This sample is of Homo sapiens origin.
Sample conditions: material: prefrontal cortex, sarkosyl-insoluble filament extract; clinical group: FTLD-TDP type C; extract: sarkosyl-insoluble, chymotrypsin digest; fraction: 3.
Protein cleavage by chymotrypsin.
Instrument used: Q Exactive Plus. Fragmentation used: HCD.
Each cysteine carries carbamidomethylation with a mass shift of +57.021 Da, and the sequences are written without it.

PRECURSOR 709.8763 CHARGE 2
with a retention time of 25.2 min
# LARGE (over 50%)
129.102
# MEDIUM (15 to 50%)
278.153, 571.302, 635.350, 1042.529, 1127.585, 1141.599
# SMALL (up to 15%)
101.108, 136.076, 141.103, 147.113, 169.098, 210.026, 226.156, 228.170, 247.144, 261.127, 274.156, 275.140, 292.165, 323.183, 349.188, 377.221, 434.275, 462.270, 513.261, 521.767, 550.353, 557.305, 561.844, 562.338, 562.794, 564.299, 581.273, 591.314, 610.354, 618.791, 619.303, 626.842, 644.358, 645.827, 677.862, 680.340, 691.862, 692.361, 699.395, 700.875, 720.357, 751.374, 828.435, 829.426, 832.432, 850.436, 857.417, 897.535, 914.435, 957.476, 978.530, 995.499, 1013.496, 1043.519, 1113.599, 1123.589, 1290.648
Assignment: KYGIEEHGKVKM
Posterior probability: 0.99
Molecular formula: C63H103N17O18S; Theoretical neutral mass: 1417.7388 Da; Precursor error: -0.5 ppm; Cleavages seen: 11 of 11; Source protein: Gap junction alpha-1 protein (GJA1, P17302); Location: 136-147; Taxon: Homo sapiens; Termini: one end was not made by the enzyme; Stretches of unproven order: none
Annotation: 101.108: a1 | 136.076: immonium Y | 228.170: int(KV) | 261.127: y2-NH3 | 274.156: b2-H2O | 275.140: b2-NH3 | 278.153: y2 | 292.165: b2 | 323.183: int(HGK) | 349.188: b3 | 377.221: y3 | 434.275: a4 | 462.270: b4 | 521.767: b9++ | 562.338: y5 | 562.794: b10-NH3++ | 564.299: y10++ | 571.302: b10++ | 591.314: b5 | 626.842: b11-NH3++ | 635.350: b11++ | 645.827: y11++ | 692.361: a6 | 699.395: y6 | 700.875: p-H2O++ | 720.357: b6 | 828.435: y7 | 857.417: b7 | 914.435: b8 | 957.476: y8 | 1042.529: b9 | 1113.599: a10 | 1123.589: b10-H2O | 1127.585: y10 | 1141.599: b10 | 1290.648: y11